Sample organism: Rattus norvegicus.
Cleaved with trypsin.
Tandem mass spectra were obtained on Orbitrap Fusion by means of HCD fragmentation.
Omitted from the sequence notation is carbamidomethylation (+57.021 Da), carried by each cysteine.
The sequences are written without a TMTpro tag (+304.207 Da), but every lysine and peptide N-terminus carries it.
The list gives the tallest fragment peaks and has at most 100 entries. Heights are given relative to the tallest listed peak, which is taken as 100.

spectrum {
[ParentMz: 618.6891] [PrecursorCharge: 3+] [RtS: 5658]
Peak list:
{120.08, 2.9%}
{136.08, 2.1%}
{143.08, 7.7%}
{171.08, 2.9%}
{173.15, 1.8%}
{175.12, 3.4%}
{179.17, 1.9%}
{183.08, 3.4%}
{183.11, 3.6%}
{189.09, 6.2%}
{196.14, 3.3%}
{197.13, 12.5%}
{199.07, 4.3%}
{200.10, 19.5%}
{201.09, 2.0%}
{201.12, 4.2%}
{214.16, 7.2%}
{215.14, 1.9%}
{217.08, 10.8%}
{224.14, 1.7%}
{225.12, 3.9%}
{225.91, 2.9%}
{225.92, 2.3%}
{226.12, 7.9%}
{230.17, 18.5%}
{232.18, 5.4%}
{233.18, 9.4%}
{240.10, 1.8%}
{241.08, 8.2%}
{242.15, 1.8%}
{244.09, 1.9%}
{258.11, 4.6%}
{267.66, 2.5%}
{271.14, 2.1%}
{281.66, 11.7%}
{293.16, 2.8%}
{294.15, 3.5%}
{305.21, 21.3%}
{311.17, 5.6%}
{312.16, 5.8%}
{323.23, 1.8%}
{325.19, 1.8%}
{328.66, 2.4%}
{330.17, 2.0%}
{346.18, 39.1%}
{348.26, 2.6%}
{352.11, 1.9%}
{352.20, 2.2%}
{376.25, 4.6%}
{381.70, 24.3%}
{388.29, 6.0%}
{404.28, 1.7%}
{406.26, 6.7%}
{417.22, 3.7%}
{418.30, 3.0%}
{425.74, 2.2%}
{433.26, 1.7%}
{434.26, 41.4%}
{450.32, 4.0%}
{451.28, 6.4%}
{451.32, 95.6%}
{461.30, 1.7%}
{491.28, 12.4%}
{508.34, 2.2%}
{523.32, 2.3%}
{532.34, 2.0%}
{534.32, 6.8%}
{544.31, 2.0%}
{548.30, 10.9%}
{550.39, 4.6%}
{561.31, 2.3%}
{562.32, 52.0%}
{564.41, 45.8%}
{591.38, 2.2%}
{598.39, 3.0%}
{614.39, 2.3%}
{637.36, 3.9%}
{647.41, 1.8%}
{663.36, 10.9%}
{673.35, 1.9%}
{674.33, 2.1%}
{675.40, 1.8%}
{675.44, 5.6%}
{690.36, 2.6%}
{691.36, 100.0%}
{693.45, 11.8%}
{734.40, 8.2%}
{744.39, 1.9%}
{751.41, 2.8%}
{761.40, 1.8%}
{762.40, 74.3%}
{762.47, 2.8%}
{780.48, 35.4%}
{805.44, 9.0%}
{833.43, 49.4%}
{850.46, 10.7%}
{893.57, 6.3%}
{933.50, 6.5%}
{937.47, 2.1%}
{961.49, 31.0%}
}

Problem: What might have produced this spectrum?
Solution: EQEAAQISELK (prob. 99%)

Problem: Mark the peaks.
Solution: 143.08: internal AA | 183.08: internal EA-H2O | 183.11: internal IS-H2O | 189.09: internal SE-CO | 199.07: internal SE-H2O | 200.10: internal AQ | 201.09: internal EA | 201.12: internal IS | 214.16: internal QI-CO | 217.08: internal SE | 240.10: internal QE-H2O | 242.15: internal QI | 258.11: internal QE | 271.14: internal AAQ | 305.21: whole tag | 312.16: internal ISE-H2O | 330.17: internal ISE | 406.26: a1 | 434.26: b1 | 451.32: y1 | 534.32: a2 | 544.31: b2-H2O | 562.32: b2 | 564.41: y2 | 663.36: a3 | 673.35: b3-H2O | 674.33: b3-NH3 | 675.44: y3-H2O | 691.36: b3 | 693.45: y3 | 734.40: a4 | 744.39: b4-H2O | 762.40: b4 | 762.47: y4-H2O | 780.48: y4 | 805.44: a5 | 833.43: b5 | 893.57: y5 | 933.50: a6 | 961.49: b6